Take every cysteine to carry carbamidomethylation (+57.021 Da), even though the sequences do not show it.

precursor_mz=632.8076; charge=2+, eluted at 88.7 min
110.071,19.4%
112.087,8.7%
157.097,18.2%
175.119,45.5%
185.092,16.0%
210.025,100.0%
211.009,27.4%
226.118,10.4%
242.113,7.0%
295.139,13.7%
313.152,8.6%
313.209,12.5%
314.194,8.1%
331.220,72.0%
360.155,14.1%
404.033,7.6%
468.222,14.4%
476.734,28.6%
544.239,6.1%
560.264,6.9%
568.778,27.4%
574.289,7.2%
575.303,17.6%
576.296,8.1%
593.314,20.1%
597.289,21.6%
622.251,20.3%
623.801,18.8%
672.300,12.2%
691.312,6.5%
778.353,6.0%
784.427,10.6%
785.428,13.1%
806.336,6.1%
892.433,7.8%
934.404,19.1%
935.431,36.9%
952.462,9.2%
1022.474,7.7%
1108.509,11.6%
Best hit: AGPSPFDFDRR
Chance of being right: 99%
Formula: C56H81N17O17 | Cleavages seen: 7 of 10 | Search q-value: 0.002 | Observed mass: 1263.601 Da | Peptide ends: one end was not made by the enzyme
Ions assigned:
110.071,19.4% "unassigned"
112.087,8.7% "R-NH3 immonium"
157.097,18.2% "int(PS-CO)"
175.119,45.5% "y1"
185.092,16.0% "int(PS)"
210.025,100.0% "unassigned"
211.009,27.4% "unassigned"
226.118,10.4% "b3"
242.113,7.0% "int(GPS)"
295.139,13.7% "b4-H2O"
313.152,8.6% "b4"
313.209,12.5% "y2-H2O"
314.194,8.1% "y2-NH3"
331.220,72.0% "y2"
360.155,14.1% "int(PFD)"
404.033,7.6% "unassigned"
468.222,14.4% "y7-NH3 2+"
476.734,28.6% "y7 2+"
544.239,6.1% "int(PSPFD)"
560.264,6.9% "y9-NH3 2+"
568.778,27.4% "y9 2+"
574.289,7.2% "unassigned"
575.303,17.6% "y4-H2O"
576.296,8.1% "unassigned"
593.314,20.1% "y4"
597.289,21.6% "y10 2+"
622.251,20.3% "int(PFDFD)"
623.801,18.8% "parent-H2O 2+"
672.300,12.2% "b7"
691.312,6.5% "y5-NH3"
778.353,6.0% "int(PFDFDR)"
784.427,10.6% "unassigned"
785.428,13.1% "unassigned"
806.336,6.1% "unassigned"
892.433,7.8% "unassigned"
934.404,19.1% "unassigned"
935.431,36.9% "y7-NH3"
952.462,9.2% "y7"
1022.474,7.7% "y8-NH3"
1108.509,11.6% "unassigned"

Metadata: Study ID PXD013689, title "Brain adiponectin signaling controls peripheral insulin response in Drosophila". The sample was taken from Drosophila melanogaster. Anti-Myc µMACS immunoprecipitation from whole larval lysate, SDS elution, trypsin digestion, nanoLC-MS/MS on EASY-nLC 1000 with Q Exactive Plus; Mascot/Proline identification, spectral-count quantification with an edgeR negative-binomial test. The sample: material: whole larvae lysate; extract: anti-Myc immunoprecipitation. Peptides were produced with trypsin as the protease.